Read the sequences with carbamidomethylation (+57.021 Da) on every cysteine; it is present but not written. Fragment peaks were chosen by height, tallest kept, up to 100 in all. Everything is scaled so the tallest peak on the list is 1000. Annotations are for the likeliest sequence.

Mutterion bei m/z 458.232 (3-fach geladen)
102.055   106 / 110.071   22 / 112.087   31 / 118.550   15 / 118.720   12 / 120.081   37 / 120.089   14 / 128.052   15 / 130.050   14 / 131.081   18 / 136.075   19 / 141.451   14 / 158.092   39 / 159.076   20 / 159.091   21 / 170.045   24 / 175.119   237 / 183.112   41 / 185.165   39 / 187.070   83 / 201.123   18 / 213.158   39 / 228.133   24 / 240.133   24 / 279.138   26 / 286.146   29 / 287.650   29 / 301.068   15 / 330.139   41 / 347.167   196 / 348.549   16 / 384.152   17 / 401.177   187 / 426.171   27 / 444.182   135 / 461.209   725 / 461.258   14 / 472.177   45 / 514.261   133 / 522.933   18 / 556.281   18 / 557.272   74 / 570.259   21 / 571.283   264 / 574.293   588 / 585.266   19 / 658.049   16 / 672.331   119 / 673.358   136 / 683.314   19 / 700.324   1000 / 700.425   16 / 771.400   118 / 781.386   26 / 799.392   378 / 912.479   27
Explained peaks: 102.06 [immonium E], 112.09 [immonium R-17], 158.09 [y1-17], 159.08 [GE-28 internal], 175.12 [y1], 185.17 [VL-28 internal], 187.07 [GE internal], 213.16 [VL internal], 228.13 [LN internal], 279.14 [y5-17(2+)], 287.65 [y5(2+)], 330.14 [y3-17], 347.17 [y3], 384.15 [b3-17], 401.18 [b3], 444.18 [y4-17], 461.21 [y4], 514.26 [b4], 556.28 [y5-18], 557.27 [y5-17], 571.28 [b5], 574.29 [y5], 672.33 [a6], 673.36 [y6], 700.32 [b6], 771.40 [a7], 781.39 [b7-18], 799.39 [b7], 912.48 [b8]
Best candidate: REDLGEVLNGDR 99%
Modified residues: none; Chemical formula: C55H93N19O22; Calculated monoisotopic mass: 1371.6743 Da; Share of listed intensity explained: 90%; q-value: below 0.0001

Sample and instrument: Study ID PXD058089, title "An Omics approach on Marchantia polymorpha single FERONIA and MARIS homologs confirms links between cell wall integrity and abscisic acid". Taxonomy: Marchantia polymorpha. Proteolysis: trypsin. Measured on Q Exactive Plus (HCD).